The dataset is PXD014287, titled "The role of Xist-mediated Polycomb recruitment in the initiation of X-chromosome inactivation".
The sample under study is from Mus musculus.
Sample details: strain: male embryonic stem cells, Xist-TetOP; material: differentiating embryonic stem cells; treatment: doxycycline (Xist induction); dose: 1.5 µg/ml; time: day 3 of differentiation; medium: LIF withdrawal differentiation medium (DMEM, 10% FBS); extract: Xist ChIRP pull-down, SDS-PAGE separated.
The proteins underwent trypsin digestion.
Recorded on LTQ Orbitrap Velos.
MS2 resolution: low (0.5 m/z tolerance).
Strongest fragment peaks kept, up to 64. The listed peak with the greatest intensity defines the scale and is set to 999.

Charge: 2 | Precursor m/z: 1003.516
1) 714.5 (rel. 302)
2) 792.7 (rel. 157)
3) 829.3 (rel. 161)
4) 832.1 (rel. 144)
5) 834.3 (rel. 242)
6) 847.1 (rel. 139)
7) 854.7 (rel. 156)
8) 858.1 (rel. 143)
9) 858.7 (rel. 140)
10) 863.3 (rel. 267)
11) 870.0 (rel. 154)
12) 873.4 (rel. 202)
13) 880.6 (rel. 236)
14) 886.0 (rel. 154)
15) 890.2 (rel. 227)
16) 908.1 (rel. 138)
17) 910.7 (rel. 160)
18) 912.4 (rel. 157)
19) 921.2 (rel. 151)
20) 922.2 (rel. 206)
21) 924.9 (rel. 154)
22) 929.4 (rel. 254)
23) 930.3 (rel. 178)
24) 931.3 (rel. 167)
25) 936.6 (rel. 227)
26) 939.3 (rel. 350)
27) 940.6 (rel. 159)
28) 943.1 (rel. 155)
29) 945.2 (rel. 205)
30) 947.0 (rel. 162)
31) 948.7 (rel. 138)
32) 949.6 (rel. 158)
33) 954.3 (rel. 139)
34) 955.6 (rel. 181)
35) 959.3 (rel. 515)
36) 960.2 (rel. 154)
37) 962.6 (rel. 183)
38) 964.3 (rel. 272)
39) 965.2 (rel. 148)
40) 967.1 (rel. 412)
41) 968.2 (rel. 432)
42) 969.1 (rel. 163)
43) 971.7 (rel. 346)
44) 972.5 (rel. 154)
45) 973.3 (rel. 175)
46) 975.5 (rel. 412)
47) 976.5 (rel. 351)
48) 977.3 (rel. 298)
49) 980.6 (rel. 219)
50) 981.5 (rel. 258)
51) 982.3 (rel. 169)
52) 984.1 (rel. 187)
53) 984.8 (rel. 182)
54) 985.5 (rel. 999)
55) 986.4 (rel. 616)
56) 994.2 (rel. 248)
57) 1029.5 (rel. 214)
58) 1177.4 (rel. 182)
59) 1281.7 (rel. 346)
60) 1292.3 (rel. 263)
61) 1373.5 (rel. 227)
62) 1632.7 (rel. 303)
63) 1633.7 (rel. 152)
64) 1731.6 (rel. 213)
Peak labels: {"714.5": "y(6)", "829.3": "y(7)", "834.3": "a(7)", "880.6": "y(15)++", "959.3": "b(8)-H2O", "960.2": "b(8)-H2O 13C", "1029.5": "y(9)", "1177.4": "b(10)", "1281.7": "y(11)", "1292.3": "b(11)", "1632.7": "b(14)", "1633.7": "b(14) 13C", "1731.6": "b(15)"}
Top candidate: FVTFDDHDTVDKIVVQK (very high, 99%)
Modifications: none
Matched intensity: 22%
Backbone bonds with an ion: 7 of 16
Peptide ends: one end was not made by the enzyme
Residues whose order the peaks leave open: F1-V2, T3-D6, H7-D8, T9-V10, K12-V14, Q16-K17